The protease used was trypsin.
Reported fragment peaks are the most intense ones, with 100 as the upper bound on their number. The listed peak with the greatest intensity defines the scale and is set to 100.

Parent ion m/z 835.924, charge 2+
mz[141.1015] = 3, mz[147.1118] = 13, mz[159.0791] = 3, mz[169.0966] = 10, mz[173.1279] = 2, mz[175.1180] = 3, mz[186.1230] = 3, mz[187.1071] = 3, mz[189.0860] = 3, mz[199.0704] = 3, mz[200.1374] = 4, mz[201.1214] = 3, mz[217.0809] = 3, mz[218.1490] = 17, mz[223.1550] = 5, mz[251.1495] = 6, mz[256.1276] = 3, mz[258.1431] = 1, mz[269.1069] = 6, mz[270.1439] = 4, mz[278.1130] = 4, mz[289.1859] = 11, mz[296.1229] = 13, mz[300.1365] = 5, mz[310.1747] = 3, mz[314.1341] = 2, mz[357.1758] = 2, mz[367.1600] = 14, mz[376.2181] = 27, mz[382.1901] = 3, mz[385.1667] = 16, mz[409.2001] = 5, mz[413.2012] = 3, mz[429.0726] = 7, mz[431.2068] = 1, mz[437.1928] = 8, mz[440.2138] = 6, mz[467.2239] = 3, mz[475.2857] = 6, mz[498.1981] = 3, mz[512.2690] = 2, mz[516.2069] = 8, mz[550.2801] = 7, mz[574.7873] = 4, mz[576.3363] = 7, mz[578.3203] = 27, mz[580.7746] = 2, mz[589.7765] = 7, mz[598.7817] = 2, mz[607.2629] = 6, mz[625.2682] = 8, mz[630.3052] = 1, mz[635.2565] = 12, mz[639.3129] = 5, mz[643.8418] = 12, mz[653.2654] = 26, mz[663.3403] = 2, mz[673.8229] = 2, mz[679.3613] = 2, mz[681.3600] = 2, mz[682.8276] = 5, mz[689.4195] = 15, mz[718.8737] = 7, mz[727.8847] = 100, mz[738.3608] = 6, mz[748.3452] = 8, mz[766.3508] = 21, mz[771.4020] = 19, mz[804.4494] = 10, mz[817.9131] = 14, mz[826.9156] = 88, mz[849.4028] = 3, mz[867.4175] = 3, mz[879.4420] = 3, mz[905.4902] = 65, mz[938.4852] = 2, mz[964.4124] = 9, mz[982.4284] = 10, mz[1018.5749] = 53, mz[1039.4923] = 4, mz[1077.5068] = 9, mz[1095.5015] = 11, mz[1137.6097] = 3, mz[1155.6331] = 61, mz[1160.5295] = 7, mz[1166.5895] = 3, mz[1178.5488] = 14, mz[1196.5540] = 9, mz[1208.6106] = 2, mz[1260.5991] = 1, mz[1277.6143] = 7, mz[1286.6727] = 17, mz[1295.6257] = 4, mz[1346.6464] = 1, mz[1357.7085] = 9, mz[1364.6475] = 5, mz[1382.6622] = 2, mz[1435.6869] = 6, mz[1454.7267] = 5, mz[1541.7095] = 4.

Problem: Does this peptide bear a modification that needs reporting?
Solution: No modification to report.

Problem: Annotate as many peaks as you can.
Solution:
147.11	y1
218.15	y2
289.19	y3
376.22	y4
475.29	y5
576.34	y6
689.42	y7
804.45	y8
905.49	y9
1018.57	y10
1155.63	y11
578.32	y11++
1286.67	y12
643.84	y12++
1357.71	y13
679.36	y13++
727.88	y14++
771.40	y15++
217.08	b2
314.13	b3
385.17	b4
516.21	b5
653.27	b6
766.35	b7
982.43	b9
1095.50	b10
1196.55	b11
598.78	b11++
1295.63	b12
1382.66	b13
200.14	y2-H2O
201.12	y2-NH3
1137.61	y11-H2O
718.87	y14-H2O++
199.07	b2-H2O
296.12	b3-H2O
367.16	b4-H2O
498.20	b5-H2O
635.26	b6-H2O
748.35	b7-H2O
964.41	b9-H2O
1077.51	b10-H2O
1178.55	b11-H2O
589.78	b11-H2O++
1277.61	b12-H2O
639.31	b12-H2O++
1364.65	b13-H2O
682.83	b13-H2O++
1435.69	b14-H2O
189.09	a2
357.18	a4
738.36	a7
826.92	prec-H2O++
141.10	int PA-CO
169.10	int PA
187.11	int VS
223.16	int HI-CO
251.15	int HI
256.13	int SPA
258.14	int VSA
269.11	int MH
300.14	int PAM
382.19	int MHI
437.19	int PAMH
467.22	int HITD
550.28	int PAMHI

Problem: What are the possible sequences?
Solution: ESPAMHITDLTVSAAK (almost certain, 99%)

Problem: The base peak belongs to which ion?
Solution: m/z 727.8847 is assigned as y14++, that is, the last 14 residues (PAMHITDLTVSAAK), charge 2+.

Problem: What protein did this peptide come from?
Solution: Ribonuclease TUDOR 1 (TSN1, Q8VZG7), residues 559 to 574 (shared; other genes: 1).

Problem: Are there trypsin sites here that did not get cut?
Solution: No missed cleavages.